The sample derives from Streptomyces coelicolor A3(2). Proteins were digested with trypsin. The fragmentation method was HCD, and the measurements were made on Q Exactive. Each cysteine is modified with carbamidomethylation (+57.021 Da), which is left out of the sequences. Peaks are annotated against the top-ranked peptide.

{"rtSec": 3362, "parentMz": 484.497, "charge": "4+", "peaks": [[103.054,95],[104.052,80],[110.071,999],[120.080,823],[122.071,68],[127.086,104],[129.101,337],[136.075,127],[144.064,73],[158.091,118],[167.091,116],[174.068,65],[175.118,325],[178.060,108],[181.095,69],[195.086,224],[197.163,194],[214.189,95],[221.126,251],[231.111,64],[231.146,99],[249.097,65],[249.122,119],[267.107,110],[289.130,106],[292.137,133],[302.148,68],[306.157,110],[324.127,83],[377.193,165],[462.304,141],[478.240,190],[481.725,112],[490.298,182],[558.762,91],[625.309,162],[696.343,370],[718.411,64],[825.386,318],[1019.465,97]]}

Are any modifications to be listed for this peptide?
Modifications to report: none.

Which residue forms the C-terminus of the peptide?
R, arginine.

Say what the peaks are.
175.12 y1 +R; 306.16 y2 +M; 377.19 y3 +A; 478.24 y4 +T; 625.31 y5 +F; 696.34 y6 +A; 825.39 y7 +E; 481.73 y8++ +H; 1019.47 y9 +G; 558.76 y10++ +P; 490.30 b4; 718.41 b6 +ID; 158.09 y1-NH3; 289.13 y2-NH3; 231.11 y4-NH3++; 214.19 a2; 462.30 a4; 167.09 int. GH-CO; 195.09 int. GH; 221.13 int. TF-CO; 249.10 int. HE-H2O; 249.12 int. TF; 267.11 int. HE; 292.14 int. PGH; 324.13 int. GHE; 104.05 Imm-M; 110.07 Imm-H; 120.08 Imm-F

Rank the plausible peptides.
KITFIDTPGHEAFTAMR
Confidence: very strong, 99%
Lower-ranked matches: none in contention